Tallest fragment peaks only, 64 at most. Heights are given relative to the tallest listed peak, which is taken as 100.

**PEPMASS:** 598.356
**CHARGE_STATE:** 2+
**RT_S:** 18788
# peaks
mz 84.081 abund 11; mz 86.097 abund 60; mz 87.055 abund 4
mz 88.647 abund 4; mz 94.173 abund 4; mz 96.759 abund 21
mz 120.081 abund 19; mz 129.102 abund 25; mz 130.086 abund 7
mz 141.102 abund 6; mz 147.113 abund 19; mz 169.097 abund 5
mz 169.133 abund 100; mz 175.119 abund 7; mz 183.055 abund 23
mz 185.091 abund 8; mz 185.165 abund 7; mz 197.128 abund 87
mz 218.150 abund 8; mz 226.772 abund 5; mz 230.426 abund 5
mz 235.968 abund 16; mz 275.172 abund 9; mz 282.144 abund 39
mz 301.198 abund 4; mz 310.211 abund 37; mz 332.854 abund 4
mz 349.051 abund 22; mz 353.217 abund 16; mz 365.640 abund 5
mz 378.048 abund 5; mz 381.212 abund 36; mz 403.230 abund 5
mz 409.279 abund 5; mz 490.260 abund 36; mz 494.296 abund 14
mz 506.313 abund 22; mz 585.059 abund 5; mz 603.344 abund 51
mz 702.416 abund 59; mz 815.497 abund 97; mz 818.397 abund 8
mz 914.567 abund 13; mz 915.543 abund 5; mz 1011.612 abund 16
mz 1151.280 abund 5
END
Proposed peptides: {"(+42.01)-AAPVLVLSQGAK": "99%"}
Elemental formula: C54H94N14O16
Matched intensity: 81%
Bond coverage: 10 of 11
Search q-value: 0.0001
Protein: T-complex protein 1 subunit gamma (TRIADDRAFT_50033, B3RS97)
Location: 2-13
Order not shown by the fragments: A1-A2
Peak identities:
ion	m/z
immonium K-NH3	84.081
immonium L/I	86.097
y1-H2O	129.102
y1-NH3	130.086
int(AP-CO)	141.102
y1	147.113
int(AP)	169.097
int(PV-CO)	169.133
b2	185.091
int(PV)	197.128
y2	218.150
y3	275.172
b3	282.144
int(PVL)	310.211
a4	353.217
b4	381.212
y4	403.230
int(PVLV)	409.279
y5	490.260
b5	494.296
y10^2+	506.313
y6	603.344
y7	702.416
y8	815.497
y9	914.567
y10	1011.612

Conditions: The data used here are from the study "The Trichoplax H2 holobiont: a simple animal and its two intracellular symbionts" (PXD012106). The specimen is from Trichoplax sp. H2. The sample: material: whole animals. enzyme=trypsin. Spectra from Q Exactive, fragmentation method HCD.